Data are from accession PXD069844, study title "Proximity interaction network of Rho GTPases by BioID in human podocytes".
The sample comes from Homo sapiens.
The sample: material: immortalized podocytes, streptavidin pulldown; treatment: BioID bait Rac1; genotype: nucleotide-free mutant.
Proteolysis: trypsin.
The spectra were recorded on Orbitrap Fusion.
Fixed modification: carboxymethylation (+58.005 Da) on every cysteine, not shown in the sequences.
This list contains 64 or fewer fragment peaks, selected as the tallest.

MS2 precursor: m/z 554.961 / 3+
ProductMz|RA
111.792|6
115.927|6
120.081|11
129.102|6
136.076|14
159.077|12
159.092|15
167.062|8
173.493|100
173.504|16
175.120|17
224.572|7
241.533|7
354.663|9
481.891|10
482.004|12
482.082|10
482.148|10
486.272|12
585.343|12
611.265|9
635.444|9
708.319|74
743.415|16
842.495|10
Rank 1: TGVPFLQVIPCFQR (90%)
PTMs: only the fixed ones
Share of listed intensity explained: 41%
Bond coverage: 5 of 13
Protein: WD repeat-containing protein 11 (WDR11, Q9BZH6)
Location: 287-300
Species: Homo sapiens
Neutral mass: 1661.861 Da
Annotated peaks: 120.081 (Imm-F); 159.077 (b2); 175.120 (y1); 354.663 (y5++); 486.272 (int. PFLQ); 585.343 (int. PFLQV); 611.265 (y4); 708.319 (y5); 743.415 (b7)